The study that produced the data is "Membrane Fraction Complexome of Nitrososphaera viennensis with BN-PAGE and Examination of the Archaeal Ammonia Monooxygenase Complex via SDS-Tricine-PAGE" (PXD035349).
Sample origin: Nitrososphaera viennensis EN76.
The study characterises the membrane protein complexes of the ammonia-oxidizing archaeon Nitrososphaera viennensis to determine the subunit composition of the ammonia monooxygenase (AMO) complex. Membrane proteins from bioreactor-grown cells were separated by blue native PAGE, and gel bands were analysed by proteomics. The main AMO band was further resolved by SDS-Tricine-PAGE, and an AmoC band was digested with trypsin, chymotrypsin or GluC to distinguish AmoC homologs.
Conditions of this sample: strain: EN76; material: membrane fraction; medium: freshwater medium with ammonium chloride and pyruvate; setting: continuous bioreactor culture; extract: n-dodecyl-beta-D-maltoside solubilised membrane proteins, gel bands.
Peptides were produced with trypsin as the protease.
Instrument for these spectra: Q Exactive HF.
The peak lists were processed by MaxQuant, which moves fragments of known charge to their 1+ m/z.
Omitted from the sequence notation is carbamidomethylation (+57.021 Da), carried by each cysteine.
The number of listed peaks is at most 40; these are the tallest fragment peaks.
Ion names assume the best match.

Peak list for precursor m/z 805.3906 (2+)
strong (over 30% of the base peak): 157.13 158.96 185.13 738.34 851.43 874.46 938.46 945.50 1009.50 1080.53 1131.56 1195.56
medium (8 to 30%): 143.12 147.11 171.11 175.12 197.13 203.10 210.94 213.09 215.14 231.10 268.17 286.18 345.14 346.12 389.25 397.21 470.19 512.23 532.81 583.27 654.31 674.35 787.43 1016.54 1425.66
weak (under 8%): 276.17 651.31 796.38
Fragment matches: 175.12 = y1; 276.17 = y2; 389.25 = y3; 651.31 = y5; 738.34 = y6; 851.43 = y7; 938.46 = y8; 1009.50 = y9; 1080.53 = y10; 1195.56 = y11; 1425.66 = y13; 185.13 = b2; 286.18 = b3; 674.35 = y6-CH4SO; 787.43 = y7-CH4SO; 874.46 = y8-CH4SO; 945.50 = y9-CH4SO; 1016.54 = y10-CH4SO; 1131.56 = y11-CH4SO; 268.17 = b3-H2O; 397.21 = b4-H2O; 512.23 = b5-H2O; 583.27 = b6-H2O; 654.31 = b7-H2O; 157.13 = a2; 796.38 = precursor-H2O 2+; 197.13 = internal LT-H2O; 203.10 = internal TE-CO; 213.09 = internal TE-H2O; 215.14 = internal LT; 231.10 = internal TE; 345.14 = internal N[Deamidated]AAS; 346.12 = internal TEN[Deamidated]
Possible peptides:
- ALTEN[Deamidated]AASLSM[Oxidation]DLTR (high, 99%)
Modified residues: deamidation on N5 and oxidation on M11
Backbone bonds with an ion: 12 of 14
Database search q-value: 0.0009
From protein: A-type ATP synthase subunit I (atpI, A0A060HN12)
Taxon: Nitrososphaera viennensis